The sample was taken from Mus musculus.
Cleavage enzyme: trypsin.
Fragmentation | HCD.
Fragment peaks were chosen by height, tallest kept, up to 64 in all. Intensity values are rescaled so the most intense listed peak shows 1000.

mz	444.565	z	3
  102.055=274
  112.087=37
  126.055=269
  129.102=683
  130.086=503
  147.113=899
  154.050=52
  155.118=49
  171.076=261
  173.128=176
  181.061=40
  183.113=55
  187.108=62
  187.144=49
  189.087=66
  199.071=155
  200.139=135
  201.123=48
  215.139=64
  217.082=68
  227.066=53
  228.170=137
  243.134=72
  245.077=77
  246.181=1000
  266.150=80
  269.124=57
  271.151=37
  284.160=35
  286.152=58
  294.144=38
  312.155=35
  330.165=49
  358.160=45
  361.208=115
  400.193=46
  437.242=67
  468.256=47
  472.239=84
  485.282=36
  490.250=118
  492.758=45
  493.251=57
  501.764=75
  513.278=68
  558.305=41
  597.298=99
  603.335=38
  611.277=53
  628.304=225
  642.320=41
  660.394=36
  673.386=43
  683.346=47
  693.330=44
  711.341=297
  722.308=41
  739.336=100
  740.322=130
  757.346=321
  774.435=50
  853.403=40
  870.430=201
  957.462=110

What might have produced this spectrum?
ESLERNLEDVK
Reliability: very strong, 99%
Runners-up: -

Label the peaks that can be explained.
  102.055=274 [a1]
  112.087=37 [immonium R-NH3]
  126.055=269 [?]
  129.102=683 [y1-H2O]
  130.086=503 [y1-NH3]
  147.113=899 [y1]
  154.050=52 [?]
  155.118=49 [?]
  171.076=261 [?]
  173.128=176 [internal SL-CO]
  181.061=40 [?]
  183.113=55 [internal SL-H2O]
  187.108=62 [?]
  187.144=49 [?]
  189.087=66 [a2]
  199.071=155 [b2-H2O]
  200.139=135 [?]
  201.123=48 [internal SL]
  215.139=64 [internal LE-CO]
  217.082=68 [b2]
  227.066=53 [internal ED-H2O]
  228.170=137 [y2-H2O]
  243.134=72 [internal LE]
  245.077=77 [internal ED]
  246.181=1000 [y2]
  266.150=80 [?]
  269.124=57 [?]
  271.151=37 [internal RN]
  284.160=35 [?]
  286.152=58 [internal ER]
  294.144=38 [?]
  312.155=35 [b3-H2O]
  330.165=49 [b3]
  358.160=45 [internal LED]
  361.208=115 [y3]
  400.193=46 [internal ERN]
  437.242=67 [y7²⁺]
  468.256=47 [?]
  472.239=84 [y4-H2O]
  485.282=36 [?]
  490.250=118 [y4]
  492.758=45 [y8-H2O²⁺]
  493.251=57 [y8-NH3²⁺]
  501.764=75 [y8²⁺]
  513.278=68 [internal LERN]
  558.305=41 [y9²⁺]
  597.298=99 [b5-H2O]
  603.335=38 [y5]
  611.277=53 [?]
  628.304=225 [?]
  642.320=41 [?]
  660.394=36 [?]
  673.386=43 [?]
  683.346=47 [?]
  693.330=44 [?]
  711.341=297 [b6-H2O]
  722.308=41 [?]
  739.336=100 [?]
  740.322=130 [?]
  757.346=321 [?]
  774.435=50 [?]
  853.403=40 [?]
  870.430=201 [?]
  957.462=110 [?]

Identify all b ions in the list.
b2 and b3.

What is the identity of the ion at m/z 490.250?
m/z 490.250, ion y4, the last 4 residues (EDVK), charge 1+.

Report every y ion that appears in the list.
y1, y2, y3, y4, y5, y7, y8 and y9.